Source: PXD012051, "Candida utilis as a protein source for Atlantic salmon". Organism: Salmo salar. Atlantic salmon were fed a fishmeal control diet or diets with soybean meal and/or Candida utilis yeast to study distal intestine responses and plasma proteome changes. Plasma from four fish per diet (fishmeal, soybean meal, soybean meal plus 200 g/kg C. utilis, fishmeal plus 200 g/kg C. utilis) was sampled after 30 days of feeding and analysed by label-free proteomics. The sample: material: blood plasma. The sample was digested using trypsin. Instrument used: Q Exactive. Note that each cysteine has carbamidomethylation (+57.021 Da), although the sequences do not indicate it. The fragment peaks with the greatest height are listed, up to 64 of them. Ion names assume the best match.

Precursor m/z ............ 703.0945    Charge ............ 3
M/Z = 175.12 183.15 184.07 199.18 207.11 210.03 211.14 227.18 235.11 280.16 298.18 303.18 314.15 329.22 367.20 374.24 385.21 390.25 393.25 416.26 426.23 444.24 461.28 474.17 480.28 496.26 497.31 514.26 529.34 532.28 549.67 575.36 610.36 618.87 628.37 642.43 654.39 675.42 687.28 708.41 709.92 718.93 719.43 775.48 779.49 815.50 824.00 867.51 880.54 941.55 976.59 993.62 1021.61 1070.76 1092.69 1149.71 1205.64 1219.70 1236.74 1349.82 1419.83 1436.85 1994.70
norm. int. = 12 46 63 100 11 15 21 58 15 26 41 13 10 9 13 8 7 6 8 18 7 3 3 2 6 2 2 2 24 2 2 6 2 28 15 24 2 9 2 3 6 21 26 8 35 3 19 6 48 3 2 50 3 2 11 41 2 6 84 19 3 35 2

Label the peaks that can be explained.
175.12 y1 +R | 303.18 y3 +GA | 416.26 y4 +L | 529.34 y5 +L | 642.43 y6 +L | 779.49 y7 +H | 390.25 y7^2+ | 880.54 y8 +T | 993.62 y9 +L | 497.31 y9^2+ | 1092.69 y10 +V | 1149.71 y11 +G | 575.36 y11^2+ | 1236.74 y12 +S | 618.87 y12^2+ | 1349.82 y13 +I | 675.42 y13^2+ | 1436.85 y14 +S | 718.93 y14^2+ | 775.48 y15^2+ +I | 824.00 y16^2+ +P | 867.51 y17^2+ +S | 227.18 b2 +LL | 374.24 b3 +F | 461.28 b4 +S | 976.59 y9-NH3 | 1219.70 y12-NH3 | 610.36 y12-NH3^2+ | 1419.83 y14-NH3 | 709.92 y14-H2O^2+ | 199.18 a2 | 183.15 int(PI-CO) | 207.11 int(FS-CO) | 211.14 int(PI) | 235.11 int(FS) | 280.16 int(SPI-H2O) | 298.18 int(SPI) | 385.21 int(SPIS) | 719.43 y14^2+ iso1

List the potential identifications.
LLFSPISISGVLTHLLLGAR
Probability: 0.99
Could also be: none